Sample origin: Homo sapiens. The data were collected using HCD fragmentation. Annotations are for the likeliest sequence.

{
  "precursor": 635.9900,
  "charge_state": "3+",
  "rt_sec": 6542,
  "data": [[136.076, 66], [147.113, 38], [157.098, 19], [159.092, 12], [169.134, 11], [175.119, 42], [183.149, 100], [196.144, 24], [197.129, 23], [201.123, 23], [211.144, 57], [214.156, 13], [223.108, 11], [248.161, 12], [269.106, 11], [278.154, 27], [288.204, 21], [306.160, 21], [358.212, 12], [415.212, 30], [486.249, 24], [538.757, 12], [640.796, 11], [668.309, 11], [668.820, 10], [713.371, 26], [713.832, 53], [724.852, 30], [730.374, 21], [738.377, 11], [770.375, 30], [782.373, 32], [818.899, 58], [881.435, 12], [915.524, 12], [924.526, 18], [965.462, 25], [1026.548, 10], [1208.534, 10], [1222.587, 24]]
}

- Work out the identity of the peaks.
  [(147.11, "y1 +K"), (278.15, "y2 +M"), (415.21, "y3 +H"), (486.25, "y4 +A"), (713.37, "y6 +NI"), (965.46, "y8 +HD"), (1208.53, "y10 +DQ"), (713.83, "y12++ +FA"), (770.38, "y13++ +L"), (818.90, "y14++ +P"), (157.10, "b2 +VG"), (538.76, "y9-NH3++"), (358.21, "int PLF")]

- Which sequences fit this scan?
  VGIPLFADQHDNIAHMK
Confidence in the match: fairly confident, 90%
Next best: nothing close